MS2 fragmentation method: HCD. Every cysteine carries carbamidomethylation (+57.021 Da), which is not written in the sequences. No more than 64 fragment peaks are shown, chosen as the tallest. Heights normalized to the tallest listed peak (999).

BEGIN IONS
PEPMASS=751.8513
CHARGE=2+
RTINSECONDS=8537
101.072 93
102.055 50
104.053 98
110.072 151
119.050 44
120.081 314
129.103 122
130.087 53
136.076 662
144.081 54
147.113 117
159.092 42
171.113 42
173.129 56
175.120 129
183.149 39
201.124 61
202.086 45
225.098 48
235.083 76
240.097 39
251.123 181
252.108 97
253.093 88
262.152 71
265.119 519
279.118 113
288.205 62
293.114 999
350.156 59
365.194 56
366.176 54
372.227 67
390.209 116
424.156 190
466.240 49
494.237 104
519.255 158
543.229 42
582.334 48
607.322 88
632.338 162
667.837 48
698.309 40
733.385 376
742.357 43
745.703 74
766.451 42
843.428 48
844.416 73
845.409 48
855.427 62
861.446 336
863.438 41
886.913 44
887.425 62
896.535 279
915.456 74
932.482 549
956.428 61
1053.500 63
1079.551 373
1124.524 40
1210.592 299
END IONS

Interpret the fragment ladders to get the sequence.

The precursor ion at m/z 751.8513 carries charge 2+, so its neutral mass is 1501.688 Da.

y ions in order from the C-terminus, measured from water plus a proton (19.018):
y1 175.120: +156.102 = R
y2 262.152: +87.032 = S
y3 390.209: +128.057 = Q
y4 519.255: +129.046 = a mass that would fit E
y5 632.338: +113.083 = L/I
y6 733.385: +101.047 = T
y7 861.446: +128.061 = Q
y8 932.482: +71.036 = A
y9 1079.551: +147.069 = F
y10 1210.592: +131.041 = M
End of the y ladder to MH+: 292.10 = a gap, perhaps E + Y

b series (read from the N-terminus; start 1.007, a proton):
b2 293.114: +292.107 = a gap, perhaps E + Y
b3 424.156: +131.042 = M

Result: <292.107>MFAQTL<129.046>QSR, incomplete where a mass is shown. Any L could be I.

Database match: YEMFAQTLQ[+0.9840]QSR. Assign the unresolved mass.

Gap 292.107 -> YE (292.106)
Gap 129.046 -> Q[+0.9840] (129.043)
Calculated mass 1501.687 Da; observed 1501.688 Da.

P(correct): 90%
Not ruled out: YEMFAQTLQQ[+0.9840]SR (5%)
Annotated peaks for the leading candidate: Q immonium at 101.072 | E immonium at 102.055 | M immonium at 104.053 | F immonium at 120.081 | Y immonium at 136.076 | y1 at 175.120 | internal MF-CO at 251.123 | y2 at 262.152 | a2 at 265.119 | internal MF at 279.118 | b2 at 293.114 | internal MFA at 350.156 | y3 at 390.209 | b3 at 424.156 | y4 at 519.255 | y5 at 632.338 | y6 at 733.385 | y7-H2O at 843.428 | y7-NH3 at 844.416 | y7 at 861.446 | y8-NH3 at 915.456 | y8 at 932.482 | y9 at 1079.551 | y10 at 1210.592